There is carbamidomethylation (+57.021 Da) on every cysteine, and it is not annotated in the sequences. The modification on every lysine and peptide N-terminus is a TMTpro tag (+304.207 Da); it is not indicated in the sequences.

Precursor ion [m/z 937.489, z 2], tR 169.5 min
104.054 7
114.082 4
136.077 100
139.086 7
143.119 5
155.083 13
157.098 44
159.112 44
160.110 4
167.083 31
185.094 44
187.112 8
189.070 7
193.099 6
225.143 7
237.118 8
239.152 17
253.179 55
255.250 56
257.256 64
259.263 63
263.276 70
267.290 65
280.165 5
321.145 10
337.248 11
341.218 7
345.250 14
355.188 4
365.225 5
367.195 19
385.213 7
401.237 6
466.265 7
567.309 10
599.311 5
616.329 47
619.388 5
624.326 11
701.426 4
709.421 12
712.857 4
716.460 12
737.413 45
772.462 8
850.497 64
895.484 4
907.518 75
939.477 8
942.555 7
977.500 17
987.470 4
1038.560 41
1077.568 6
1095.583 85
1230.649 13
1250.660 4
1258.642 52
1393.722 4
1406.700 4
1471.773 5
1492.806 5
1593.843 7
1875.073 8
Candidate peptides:
1. FDGILGMGYPSISVN (99%)
Modified residues: only the fixed ones; Theoretical neutral mass: 1872.9616 Da; Bonds covered: 8 of 14; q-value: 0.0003; Protein: Cathepsin D (Ctsd, G3I4W7); Protein positions: 191-205; Observed mass: 1872.963 Da; Peptide ends: one end was not made by the enzyme
Assignments: 104.054 = imm(M); 136.077 = imm(Y); 341.218 = int GILG; 567.309 = b2; 616.329 = y6; 624.326 = b3; 709.421 = a4; 737.413 = b4; 850.497 = b5; 907.518 = b6; 1038.560 = b7; 1077.568 = b8-H2O; 1095.583 = b8; 1230.649 = a9; 1258.642 = b9

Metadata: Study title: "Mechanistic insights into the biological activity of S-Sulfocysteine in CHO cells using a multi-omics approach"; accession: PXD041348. Species: Cricetulus griseus. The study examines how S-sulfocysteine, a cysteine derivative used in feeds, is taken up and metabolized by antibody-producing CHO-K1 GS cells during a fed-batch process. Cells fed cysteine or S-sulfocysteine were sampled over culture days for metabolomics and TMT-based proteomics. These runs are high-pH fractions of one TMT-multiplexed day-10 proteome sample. Sample conditions: run type: fraction series; strain: CHO-K1 GS; material: cells; extract: tryptic peptides, high pH reversed-phase fraction; fraction: fraction 3. The digest was prepared with trypsin. Measurements were performed with timsTOF Pro as the instrument.